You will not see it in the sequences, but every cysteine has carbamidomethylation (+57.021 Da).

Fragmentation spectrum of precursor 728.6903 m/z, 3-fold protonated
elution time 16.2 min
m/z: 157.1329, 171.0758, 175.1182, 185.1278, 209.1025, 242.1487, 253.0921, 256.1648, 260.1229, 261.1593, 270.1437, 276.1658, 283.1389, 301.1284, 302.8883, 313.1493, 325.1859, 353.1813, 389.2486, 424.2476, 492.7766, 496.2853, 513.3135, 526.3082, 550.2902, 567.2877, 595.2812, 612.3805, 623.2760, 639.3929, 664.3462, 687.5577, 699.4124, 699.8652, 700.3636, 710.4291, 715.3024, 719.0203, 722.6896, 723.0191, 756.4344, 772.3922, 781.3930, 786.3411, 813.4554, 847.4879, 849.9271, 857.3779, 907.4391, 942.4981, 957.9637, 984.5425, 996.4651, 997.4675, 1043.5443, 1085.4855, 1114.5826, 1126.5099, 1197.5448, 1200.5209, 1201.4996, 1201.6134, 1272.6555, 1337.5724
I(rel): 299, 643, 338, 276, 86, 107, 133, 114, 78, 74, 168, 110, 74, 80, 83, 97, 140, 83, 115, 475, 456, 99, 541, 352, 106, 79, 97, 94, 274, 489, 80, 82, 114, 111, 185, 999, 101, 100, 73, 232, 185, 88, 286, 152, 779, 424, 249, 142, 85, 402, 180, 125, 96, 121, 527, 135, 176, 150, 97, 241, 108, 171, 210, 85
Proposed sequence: (+26.02)-SGVTDHYALDDHHALHLTR (85%)
Backbone bonds with an ion: 16 of 18
Fragment annotation: 157.1329 [internal-AL-CO] | 171.0758 [b2] | 175.1182 [y1] | 185.1278 [internal-AL] | 209.1025 [internal-HA] | 242.1487 [a3] | 253.0921 [internal-DH] | 270.1437 [b3] | 276.1658 [y2] | 301.1284 [internal-HY] | 353.1813 [b4-H2O] | 389.2486 [y3] | 424.2476 [y7 2+] | 492.7766 [y8 2+] | 526.3082 [y4] | 550.2902 [y9 2+] | 595.2812 [a6] | 623.2760 [b6] | 639.3929 [y5] | 664.3462 [y11 2+] | 699.8652 [y12 2+] | 700.3636 [y12 2+ isotope] | 710.4291 [y6] | 722.6896 [precursor-H2O 3+] | 723.0191 [precursor-NH3 3+] | 772.3922 [y13-H2O 2+] | 781.3930 [y13 2+] | 786.3411 [b7] | 847.4879 [y7] | 849.9271 [y14 2+] | 857.3779 [b8] | 907.4391 [y15 2+] | 957.9637 [y16 2+] | 984.5425 [y8] | 996.4651 [b18-H2O 2+] | 1085.4855 [b10] | 1200.5209 [b11] | 1337.5724 [b12]

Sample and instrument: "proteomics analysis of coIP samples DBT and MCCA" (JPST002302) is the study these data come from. Taxon: Mus musculus. Recorded for this sample: treatment: anti-MCCA antibody pull-down. enzyme=trypsin. MS instrument: Q Exactive | fragmentation: HCD.